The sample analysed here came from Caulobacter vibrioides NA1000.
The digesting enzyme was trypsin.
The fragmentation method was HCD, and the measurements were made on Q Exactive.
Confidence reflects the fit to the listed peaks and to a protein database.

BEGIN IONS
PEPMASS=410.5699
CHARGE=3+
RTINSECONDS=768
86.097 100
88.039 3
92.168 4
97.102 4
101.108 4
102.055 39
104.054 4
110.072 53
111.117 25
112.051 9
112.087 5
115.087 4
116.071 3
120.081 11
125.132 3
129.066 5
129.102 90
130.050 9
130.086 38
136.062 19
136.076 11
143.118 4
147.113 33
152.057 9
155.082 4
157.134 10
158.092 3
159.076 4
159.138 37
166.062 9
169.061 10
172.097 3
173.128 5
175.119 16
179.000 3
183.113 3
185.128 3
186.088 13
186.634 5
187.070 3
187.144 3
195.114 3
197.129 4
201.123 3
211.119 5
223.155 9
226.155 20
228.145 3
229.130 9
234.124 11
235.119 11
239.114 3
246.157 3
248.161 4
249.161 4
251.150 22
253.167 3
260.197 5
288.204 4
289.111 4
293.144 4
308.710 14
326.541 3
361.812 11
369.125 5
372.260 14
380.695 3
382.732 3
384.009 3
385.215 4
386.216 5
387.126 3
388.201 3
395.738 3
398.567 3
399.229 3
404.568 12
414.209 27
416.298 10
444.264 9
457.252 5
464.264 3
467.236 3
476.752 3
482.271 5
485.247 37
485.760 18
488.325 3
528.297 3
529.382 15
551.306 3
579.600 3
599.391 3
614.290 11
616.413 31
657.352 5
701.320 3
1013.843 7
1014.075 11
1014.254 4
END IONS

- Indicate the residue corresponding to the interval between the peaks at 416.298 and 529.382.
  Peak-to-peak difference 113.084; matches leucine or isoleucine (L/I), residue mass 113.084.

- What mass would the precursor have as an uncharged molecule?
  That works out to 1228.688 Da: (m/z − 1.00728) × 3.

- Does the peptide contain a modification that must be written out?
  The answer is no.

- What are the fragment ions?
  147.113 → y(1) +K
260.197 → y(2) +I
416.298 → y(3) +R
529.382 → y(4) +I
616.413 → y(5) +S
308.710 → y(5)(2+)
228.145 → b(2) +AR
414.209 → b(4) +GE
485.247 → b(5) +A
614.290 → b(6) +E
701.320 → b(7) +S
485.760 → b(9)(2+) +IR
129.102 → y(1)-H2O
130.086 → y(1)-NH3
599.391 → y(5)-NH3
464.264 → y(8)-H2O(2+)
211.119 → b(2)-NH3
467.236 → b(5)-H2O
234.124 → b(5)-H2O(2+)
476.752 → b(9)-H2O(2+)
386.216 → a(4)
457.252 → a(5)
404.568 → parent-H2O(3+)
86.097 → imm(L/I)
101.108 → imm(K)
102.055 → imm(E)
112.087 → imm(R-NH3)

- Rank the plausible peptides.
  - ARGEAESIRIK (99%)

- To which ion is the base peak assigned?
  The peak at m/z 86.097 belongs to imm(L/I), i.e. the immonium ion of leucine or isoleucine.